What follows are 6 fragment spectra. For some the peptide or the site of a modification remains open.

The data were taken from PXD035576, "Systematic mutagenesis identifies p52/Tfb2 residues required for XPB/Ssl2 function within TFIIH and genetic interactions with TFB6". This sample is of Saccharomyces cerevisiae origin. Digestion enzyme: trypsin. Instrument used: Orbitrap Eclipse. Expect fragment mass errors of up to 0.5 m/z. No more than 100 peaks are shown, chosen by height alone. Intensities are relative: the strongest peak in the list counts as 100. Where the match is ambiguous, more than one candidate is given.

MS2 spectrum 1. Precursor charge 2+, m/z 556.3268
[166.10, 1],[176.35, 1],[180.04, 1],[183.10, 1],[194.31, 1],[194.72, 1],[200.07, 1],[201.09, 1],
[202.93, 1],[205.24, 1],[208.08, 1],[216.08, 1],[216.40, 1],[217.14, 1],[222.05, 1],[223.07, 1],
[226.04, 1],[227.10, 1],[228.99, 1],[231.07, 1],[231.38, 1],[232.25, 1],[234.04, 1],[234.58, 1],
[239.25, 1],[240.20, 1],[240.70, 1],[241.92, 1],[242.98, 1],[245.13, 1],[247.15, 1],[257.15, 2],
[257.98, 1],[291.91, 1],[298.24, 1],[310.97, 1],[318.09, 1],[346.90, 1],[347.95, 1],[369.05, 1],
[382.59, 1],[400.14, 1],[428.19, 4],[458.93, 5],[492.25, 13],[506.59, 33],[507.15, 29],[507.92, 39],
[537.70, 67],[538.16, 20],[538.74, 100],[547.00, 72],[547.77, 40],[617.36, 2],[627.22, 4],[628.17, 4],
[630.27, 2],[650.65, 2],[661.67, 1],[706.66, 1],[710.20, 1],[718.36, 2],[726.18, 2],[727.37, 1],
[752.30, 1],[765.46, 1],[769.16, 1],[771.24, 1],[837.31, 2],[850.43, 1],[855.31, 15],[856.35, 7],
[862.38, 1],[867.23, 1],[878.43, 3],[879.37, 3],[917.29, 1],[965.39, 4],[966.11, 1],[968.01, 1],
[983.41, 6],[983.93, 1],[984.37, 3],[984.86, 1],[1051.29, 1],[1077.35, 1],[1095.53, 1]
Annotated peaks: 257.15 [b2] | 428.19 [y7^2] | 492.25 [y8^2] | 547.00 [precursor-H2O^2] | 837.31 [y7-H2O] | 855.31 [y7] | 856.35 [y7 13C] | 878.43 [b7] | 983.41 [y8]
Sequence: KKHEELLSK (secure)
Modified residues: none; Precursor mass error: -0.6 ppm; Share of listed intensity explained: 24%; Backbone bonds with an ion: 3 of 8; From protein: Nuclear segregation protein BFR1 (BFR1, P38934); Measured neutral mass: 1110.639 Da

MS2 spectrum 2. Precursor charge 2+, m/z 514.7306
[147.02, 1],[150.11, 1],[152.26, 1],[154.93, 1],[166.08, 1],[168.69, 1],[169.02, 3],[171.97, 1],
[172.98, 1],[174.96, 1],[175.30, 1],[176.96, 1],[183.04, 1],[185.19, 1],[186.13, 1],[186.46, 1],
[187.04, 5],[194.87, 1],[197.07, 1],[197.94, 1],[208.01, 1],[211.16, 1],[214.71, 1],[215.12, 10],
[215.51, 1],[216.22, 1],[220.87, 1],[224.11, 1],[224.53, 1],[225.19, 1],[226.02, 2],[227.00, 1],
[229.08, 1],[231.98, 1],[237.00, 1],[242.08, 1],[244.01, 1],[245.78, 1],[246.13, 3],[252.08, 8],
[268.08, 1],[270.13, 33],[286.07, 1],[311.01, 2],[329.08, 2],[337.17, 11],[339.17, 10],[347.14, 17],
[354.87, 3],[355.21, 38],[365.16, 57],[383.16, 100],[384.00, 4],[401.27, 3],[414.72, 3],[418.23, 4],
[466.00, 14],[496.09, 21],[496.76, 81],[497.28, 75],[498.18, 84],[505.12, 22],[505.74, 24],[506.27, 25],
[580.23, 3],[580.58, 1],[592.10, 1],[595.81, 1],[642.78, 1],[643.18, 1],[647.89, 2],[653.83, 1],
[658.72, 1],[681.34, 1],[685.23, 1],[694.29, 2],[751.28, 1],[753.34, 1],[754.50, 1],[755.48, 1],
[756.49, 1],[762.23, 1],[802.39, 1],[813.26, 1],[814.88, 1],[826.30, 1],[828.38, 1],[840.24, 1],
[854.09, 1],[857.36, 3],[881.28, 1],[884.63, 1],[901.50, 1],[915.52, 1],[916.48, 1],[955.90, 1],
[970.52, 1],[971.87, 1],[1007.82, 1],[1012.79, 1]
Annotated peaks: 466.00 [y4] | 505.12 [y5-H2O] | 505.74 [precursor-H2O^2] | 580.23 [y6] | 694.29 [y7] | 857.36 [y8]
Sequence: GNYNGGGSFR (probable)
Modified residues: none; Precursor mass error: -0.5 ppm; Share of listed intensity explained: 10%; Backbone bonds with an ion: 4 of 9; From protein: Eukaryotic initiation factor 4F subunit p150 (TIF4631, P39935); Measured neutral mass: 1027.447 Da

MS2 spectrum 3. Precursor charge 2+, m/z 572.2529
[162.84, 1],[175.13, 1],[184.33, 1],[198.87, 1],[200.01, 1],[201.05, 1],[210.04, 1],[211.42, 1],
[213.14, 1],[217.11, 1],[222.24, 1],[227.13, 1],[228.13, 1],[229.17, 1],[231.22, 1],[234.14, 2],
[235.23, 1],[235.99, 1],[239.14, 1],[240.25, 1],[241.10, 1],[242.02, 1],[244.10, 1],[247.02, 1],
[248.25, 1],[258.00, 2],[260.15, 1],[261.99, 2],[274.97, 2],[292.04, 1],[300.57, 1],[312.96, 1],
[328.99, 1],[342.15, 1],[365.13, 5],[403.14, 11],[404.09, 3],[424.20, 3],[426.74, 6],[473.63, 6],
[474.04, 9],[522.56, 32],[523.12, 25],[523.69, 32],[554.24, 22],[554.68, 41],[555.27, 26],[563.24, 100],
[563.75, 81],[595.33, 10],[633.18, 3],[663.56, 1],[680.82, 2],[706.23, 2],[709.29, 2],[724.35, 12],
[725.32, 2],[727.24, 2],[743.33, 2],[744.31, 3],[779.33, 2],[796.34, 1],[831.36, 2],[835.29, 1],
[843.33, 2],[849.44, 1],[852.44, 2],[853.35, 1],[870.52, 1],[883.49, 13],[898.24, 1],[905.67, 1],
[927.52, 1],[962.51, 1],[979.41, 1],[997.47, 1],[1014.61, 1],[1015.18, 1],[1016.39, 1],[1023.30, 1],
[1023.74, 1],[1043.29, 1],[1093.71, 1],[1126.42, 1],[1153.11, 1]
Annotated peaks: 365.13 [y3] | 403.14 [b3-NH3] | 404.09 [b3-NH3 13C] | 426.74 [y7^2] | 563.24 [precursor-H2O^2] | 595.33 [y5] | 633.18 [b5-NH3] | 724.35 [y6] | 725.32 [y6 13C] | 852.44 [y7] | 853.35 [y7 13C]
Sequence: QYQETESMK (secure)
Modified residues: none; Precursor mass error: -0.1 ppm; Share of listed intensity explained: 31%; Backbone bonds with an ion: 4 of 8; From protein: Cytochrome B pre-mRNA-processing protein 2 (CBP2, P03874); Measured neutral mass: 1142.491 Da

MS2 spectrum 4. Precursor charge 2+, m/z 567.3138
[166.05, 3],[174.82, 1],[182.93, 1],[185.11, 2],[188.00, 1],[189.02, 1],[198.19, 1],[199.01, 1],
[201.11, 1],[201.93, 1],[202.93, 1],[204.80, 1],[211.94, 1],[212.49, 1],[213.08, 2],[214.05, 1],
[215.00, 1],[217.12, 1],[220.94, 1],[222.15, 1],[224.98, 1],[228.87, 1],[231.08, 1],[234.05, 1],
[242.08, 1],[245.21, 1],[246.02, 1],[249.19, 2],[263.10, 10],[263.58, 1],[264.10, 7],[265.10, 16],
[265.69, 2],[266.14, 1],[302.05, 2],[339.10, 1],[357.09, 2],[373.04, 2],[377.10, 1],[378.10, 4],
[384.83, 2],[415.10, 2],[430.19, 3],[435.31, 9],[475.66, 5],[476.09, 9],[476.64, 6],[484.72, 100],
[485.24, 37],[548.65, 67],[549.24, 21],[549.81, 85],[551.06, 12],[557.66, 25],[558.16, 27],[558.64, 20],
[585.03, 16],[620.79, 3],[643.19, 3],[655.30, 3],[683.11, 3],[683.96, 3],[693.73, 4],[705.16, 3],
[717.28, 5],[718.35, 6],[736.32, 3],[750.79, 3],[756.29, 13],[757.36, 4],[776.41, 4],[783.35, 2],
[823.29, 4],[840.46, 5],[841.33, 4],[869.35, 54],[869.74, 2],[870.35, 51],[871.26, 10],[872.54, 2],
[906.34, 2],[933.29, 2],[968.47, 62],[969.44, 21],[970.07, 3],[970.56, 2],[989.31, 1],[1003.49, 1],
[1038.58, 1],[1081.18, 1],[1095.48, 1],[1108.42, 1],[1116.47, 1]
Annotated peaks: none
Sequence: unidentified
Measured neutral mass: 1132.613 Da

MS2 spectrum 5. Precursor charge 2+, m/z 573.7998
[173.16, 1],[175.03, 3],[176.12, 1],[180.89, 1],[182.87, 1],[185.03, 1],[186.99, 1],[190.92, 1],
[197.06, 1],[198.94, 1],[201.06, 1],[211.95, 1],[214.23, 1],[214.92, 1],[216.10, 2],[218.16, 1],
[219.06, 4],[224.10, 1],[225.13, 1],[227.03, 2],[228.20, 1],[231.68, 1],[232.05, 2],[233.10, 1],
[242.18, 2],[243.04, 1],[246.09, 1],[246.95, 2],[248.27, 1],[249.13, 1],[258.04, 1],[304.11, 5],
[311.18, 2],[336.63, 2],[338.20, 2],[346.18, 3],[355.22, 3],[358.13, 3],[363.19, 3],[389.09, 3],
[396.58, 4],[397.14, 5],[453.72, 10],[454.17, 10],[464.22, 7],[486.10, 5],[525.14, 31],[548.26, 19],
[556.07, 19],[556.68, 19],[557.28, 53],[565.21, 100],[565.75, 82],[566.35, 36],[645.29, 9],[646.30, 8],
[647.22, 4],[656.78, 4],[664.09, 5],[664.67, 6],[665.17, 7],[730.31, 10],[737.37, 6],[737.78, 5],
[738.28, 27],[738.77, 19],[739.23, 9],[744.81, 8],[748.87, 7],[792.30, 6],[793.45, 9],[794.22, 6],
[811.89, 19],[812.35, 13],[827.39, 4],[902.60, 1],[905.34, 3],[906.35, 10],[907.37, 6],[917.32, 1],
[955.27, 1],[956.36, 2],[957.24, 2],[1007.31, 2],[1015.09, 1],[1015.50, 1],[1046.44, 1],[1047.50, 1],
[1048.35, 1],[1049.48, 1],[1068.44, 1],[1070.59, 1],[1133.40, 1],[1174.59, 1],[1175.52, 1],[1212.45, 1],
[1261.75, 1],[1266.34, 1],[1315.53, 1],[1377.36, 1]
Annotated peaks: 175.03 [y1] | 242.18 [b2] | 304.11 [y2] | 338.20 [b3-NH3] | 355.22 [b3] | 396.58 [y6^2] | 453.72 [y7^2] | 565.75 [precursor-NH3^2] | 645.29 [y5] | 730.31 [b6] | 792.30 [y6] | 905.34 [y7]
Sequence: QLIM(ox)NNLER (secure)
Modified residues: oxidation on M4; Precursor mass error: -1.1 ppm; Share of listed intensity explained: 20%; Backbone bonds with an ion: 6 of 8; From protein: RNA polymerase II transcription factor B subunit 3 (TFB3, Q03290); Measured neutral mass: 1145.585 Da

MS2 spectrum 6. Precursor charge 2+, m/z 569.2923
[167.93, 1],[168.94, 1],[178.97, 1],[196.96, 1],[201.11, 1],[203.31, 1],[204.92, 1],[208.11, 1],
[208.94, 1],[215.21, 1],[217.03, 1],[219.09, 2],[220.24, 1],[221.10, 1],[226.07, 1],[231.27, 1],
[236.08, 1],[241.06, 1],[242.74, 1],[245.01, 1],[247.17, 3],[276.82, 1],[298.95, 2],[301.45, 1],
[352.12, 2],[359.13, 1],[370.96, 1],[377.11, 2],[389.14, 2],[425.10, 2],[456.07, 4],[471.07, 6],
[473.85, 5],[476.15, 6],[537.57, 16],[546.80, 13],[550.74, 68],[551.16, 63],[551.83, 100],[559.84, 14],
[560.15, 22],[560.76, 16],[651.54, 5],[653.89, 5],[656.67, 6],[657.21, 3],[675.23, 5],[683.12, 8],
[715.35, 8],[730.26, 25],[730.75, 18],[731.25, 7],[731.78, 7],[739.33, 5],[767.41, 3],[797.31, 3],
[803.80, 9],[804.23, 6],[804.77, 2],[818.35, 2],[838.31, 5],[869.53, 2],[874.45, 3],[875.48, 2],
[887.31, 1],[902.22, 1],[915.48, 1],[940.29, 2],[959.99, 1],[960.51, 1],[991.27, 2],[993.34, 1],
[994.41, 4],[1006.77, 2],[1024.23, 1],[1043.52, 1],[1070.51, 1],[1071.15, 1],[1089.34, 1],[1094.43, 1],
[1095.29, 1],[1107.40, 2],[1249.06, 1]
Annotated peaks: none
Sequence: unidentified
Measured neutral mass: 1136.570 Da